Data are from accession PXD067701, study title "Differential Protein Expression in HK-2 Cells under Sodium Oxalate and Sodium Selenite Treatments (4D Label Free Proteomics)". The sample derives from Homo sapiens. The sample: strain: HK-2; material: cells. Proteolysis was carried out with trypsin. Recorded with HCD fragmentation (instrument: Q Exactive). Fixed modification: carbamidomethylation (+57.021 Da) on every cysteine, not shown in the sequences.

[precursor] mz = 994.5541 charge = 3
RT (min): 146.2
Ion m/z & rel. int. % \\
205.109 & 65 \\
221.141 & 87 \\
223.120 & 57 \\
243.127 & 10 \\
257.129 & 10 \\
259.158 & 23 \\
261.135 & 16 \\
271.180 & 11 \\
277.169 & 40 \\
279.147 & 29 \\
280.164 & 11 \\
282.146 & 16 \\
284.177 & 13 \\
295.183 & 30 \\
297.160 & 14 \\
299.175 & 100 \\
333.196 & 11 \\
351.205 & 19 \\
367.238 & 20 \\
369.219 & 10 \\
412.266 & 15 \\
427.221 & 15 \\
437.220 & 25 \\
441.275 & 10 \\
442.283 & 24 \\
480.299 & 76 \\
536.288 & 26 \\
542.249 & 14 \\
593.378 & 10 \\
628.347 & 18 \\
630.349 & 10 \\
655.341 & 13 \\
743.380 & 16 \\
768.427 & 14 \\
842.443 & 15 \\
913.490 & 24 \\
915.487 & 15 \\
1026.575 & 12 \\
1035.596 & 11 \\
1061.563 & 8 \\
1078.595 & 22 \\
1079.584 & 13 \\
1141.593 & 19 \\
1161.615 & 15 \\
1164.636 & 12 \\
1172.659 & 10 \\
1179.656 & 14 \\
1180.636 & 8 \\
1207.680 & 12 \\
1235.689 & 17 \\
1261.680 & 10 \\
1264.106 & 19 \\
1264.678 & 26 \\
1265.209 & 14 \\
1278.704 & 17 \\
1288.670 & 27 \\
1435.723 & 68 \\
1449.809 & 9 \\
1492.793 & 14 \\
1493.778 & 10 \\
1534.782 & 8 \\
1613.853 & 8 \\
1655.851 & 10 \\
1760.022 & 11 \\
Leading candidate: no confident match